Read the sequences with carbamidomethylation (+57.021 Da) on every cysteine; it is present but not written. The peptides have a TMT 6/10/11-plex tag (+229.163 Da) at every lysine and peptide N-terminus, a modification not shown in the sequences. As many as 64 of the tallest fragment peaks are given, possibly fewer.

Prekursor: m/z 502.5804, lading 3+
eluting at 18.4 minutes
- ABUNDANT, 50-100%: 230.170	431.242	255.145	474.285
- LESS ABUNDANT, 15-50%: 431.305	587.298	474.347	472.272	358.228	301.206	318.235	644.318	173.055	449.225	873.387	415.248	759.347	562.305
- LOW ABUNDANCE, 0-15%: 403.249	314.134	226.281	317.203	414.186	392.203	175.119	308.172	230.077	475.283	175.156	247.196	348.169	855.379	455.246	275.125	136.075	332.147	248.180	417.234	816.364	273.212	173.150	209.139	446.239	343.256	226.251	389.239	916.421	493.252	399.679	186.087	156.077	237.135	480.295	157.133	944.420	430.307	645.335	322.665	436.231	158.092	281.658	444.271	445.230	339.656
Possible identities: {"QGGDGDGGALGHHV": 0.99}
PTMs: only the fixed ones; Molecular formula: C59[13C]4H97N20[15N]O22; Cleavages seen: 12 of 13; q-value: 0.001; Protein match: Septin-2 (SEPTIN2, Q15019); Location: 348-361; Protein's organism: Homo sapiens; Specificity: one end was not made by the enzyme
Fragment matches: 186.087 = internal GGA, 230.077 = internal GGD, 230.170 = whole tag, 237.135 = y2-H2O, 255.145 = y2, 281.658 = y5^2, 308.172 = internal LGH, 332.147 = internal GHH, 358.228 = b1, 392.203 = y3, 415.248 = b2, 444.271 = a3, 445.230 = internal LGHH, 449.225 = y4, 455.246 = b3-NH3, 472.272 = b3, 562.305 = y5, 587.298 = b4, 644.318 = b5, 759.347 = b6, 816.364 = b7, 855.379 = b8-H2O, 873.387 = b8, 944.420 = b9

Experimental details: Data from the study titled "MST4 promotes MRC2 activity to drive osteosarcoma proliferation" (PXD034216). Sample organism: Homo sapiens. The sample: strain: SaOS-2; material: osteosarcoma cells; tmt mix: MST4 overexpression and empty vector control, three replicates each. The proteins were cleaved with trypsin. The instrument in this experiment was Orbitrap Fusion; ions were fragmented by HCD.